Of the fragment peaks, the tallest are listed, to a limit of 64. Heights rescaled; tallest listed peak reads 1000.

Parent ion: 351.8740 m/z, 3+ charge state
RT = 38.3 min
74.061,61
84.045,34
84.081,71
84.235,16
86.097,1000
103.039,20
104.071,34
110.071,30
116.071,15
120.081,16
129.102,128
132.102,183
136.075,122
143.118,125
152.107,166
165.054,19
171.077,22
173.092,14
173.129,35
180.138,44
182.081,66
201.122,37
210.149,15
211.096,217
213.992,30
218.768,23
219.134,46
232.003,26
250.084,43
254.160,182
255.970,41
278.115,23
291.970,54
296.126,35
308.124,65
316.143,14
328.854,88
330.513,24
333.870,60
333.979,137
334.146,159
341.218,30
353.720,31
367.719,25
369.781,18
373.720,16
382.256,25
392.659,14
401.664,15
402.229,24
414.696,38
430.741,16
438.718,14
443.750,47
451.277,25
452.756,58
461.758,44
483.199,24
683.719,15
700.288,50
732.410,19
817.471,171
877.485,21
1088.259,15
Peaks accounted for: y1 +I = 132.102, y2 +S = 219.134, b2 +RP = 254.160, b3 +K = 382.256, b7++ = 367.719, b9++ +TS = 461.758, y2-H2O = 201.122, b8-H2O = 817.471, b9-H2O++ = 452.756, internal AT = 173.092, imm(T) = 74.061, imm(K-NH3) = 84.081, imm(L/I) = 86.097
Top hit: RPKPPSATSI (confidence 0.99)
Modified residues: none; Elemental formula: C46H80N14O14; Share of listed intensity explained: 45%; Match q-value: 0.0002; Source protein: Pre-mRNA-processing factor 19 (PRPF19, Q9UMS4); Taxon: Homo sapiens; Residues the ladder does not order: R1-P2, P4-A7

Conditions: Sample species: Homo sapiens. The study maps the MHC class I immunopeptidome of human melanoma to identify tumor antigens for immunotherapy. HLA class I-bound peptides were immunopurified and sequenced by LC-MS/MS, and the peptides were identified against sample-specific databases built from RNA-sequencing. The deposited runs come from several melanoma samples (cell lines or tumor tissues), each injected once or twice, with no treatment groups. Conditions of this sample: extract: MHC class I immunoprecipitated peptides. A protease was not used on the sample before the peptides were measured. Instrument = orbitrap.